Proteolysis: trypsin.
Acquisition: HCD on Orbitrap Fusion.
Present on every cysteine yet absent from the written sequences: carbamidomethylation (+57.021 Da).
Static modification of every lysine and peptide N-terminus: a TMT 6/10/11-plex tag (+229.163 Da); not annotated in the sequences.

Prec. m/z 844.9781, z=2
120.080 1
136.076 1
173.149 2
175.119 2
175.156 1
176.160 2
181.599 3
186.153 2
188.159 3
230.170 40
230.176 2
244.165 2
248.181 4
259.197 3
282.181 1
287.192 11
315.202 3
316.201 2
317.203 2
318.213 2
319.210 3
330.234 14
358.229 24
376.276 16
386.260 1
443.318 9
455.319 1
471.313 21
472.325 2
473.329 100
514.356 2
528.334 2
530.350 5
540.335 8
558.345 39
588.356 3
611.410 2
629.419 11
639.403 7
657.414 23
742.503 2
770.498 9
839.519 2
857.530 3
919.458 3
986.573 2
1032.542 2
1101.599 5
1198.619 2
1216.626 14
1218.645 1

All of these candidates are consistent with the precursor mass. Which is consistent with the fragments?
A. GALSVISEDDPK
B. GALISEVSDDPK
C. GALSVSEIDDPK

Answer: A
Matched b and y ion counts: 16 for A, 10 for B and 13 for C.

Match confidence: near certain
What each peak is: tag ion = 230.170 | a1 = 259.197 | b1 = 287.192 | a2 = 330.234 | b2 = 358.229 | y1 = 376.276 | a3 = 443.318 | y2-H2O = 455.319 | b3 = 471.313 | y2 = 473.329 | a4 = 530.350 | b4-H2O = 540.335 | b4 = 558.345 | y3 = 588.356 | a5 = 629.419 | b5-H2O = 639.403 | b5 = 657.414 | a6 = 742.503 | b6 = 770.498 | b7-H2O = 839.519 | b7 = 857.530 | y6 = 919.458 | b8 = 986.573 | y7 = 1032.542 | b9 = 1101.599 | b10-H2O = 1198.619 | b10 = 1216.626 | y9 = 1218.645